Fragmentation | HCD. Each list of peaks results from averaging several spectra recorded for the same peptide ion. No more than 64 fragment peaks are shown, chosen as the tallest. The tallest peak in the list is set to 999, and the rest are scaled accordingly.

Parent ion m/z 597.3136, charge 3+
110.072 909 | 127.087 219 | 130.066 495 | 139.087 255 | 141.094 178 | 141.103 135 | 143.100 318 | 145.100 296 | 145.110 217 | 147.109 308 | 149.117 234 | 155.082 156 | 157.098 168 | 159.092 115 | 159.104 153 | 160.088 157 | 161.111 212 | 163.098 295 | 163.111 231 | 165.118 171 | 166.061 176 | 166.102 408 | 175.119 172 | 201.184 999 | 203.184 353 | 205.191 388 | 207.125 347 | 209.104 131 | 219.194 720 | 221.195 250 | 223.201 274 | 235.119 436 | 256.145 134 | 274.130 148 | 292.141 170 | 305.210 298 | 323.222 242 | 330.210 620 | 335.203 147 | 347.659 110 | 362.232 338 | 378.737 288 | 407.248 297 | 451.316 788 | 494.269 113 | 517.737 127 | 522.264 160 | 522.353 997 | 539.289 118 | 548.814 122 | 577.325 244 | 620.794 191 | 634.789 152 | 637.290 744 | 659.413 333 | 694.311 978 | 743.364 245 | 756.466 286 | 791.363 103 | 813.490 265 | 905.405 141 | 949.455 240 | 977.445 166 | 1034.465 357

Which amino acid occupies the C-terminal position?
Lysine [K].

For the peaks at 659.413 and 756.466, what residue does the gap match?
The spacing of 97.053 matches proline (P), whose residue mass is 97.053.

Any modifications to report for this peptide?
Yes, the following: an iTRAQ 8-plex tag on the N-terminus, carbamidomethylation on C2 and an iTRAQ 8-plex tag on K11.

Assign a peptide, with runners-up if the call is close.
1. [iTRAQ8plex]-GC[Carbamidomethyl]DGPWGPHAK[iTRAQ8plex]: 0.99

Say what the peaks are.
y1 451.316; y2 522.353; y3 659.413; y3++ 330.210; y4 756.466; y4++ 378.737; y5 813.490; y5++ 407.248; y7++ 548.814; y8++ 577.325; b1 362.232; b2 522.264; b3 637.290; b4 694.311; b5 791.363; b6 977.445; b7 1034.465; b9++ 634.789; a2 494.269; a6 949.455; internal GP-CO 127.087; internal GP 155.082; internal PH-CO 207.125; internal HA 209.104; internal PH 235.119; internal GPH 292.141; imm. H 110.072; imm. W 159.092; cleaved tag 305.210

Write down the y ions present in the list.
y1, y2, y3, y4, y5, y7 and y8.